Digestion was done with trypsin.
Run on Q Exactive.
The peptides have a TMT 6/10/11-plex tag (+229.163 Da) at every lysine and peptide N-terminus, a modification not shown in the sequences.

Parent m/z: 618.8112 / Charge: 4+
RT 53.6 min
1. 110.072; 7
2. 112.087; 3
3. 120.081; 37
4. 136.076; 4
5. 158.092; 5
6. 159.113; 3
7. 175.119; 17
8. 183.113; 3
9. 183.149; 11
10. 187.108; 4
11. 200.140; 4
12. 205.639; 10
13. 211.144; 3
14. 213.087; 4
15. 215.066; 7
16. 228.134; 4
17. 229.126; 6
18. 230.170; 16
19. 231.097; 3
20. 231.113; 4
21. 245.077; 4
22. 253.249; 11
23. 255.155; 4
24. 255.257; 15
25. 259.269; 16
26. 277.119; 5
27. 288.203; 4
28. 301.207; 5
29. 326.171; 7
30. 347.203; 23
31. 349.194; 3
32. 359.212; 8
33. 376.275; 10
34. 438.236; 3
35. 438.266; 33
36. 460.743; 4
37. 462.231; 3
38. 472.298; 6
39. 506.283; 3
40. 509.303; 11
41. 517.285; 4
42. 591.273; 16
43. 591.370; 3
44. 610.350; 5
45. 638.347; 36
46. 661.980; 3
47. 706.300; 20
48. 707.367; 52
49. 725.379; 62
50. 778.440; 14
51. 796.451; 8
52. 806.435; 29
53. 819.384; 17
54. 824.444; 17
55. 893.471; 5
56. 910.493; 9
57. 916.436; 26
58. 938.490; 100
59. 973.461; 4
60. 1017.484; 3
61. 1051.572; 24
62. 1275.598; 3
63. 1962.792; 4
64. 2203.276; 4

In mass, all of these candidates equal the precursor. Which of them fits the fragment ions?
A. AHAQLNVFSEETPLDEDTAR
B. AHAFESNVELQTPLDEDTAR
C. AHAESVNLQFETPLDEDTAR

C fits best. For the b and y ions, the match counts are 12 for A, 12 for B and 17 for C.

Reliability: almost certain
Fragment assignments:
175.119	y1 +R
347.203	y3 +TA
462.231	y4 +D
591.273	y5 +E
706.300	y6 +D
819.384	y7 +L
916.436	y8 +P
1017.484	y9 +T
301.207	b1 +A
438.266	b2 +H
509.303	b3 +A
255.155	b3^2
638.347	b4 +E
725.379	b5 +S
824.444	b6 +V
938.490	b7 +N
1051.572	b8 +L
158.092	y1-NH3
229.126	y2-NH3
973.461	y17-H2O^2
707.367	b5-H2O
806.435	b6-H2O
460.743	b7-H2O^2
517.285	b8-H2O^2
610.350	a4
796.451	a6
910.493	a7
159.113	SV-CO internal
183.149	PL-CO internal
187.108	SV internal
200.140	NL-CO internal
211.144	PL internal
213.087	ET-H2O internal
228.134	NL internal
231.097	ET internal
245.077	DE internal
277.119	FE internal
326.171	PLD internal
110.072	Imm-H
112.087	Imm-R-NH3
120.081	Imm-F
230.170	intact tag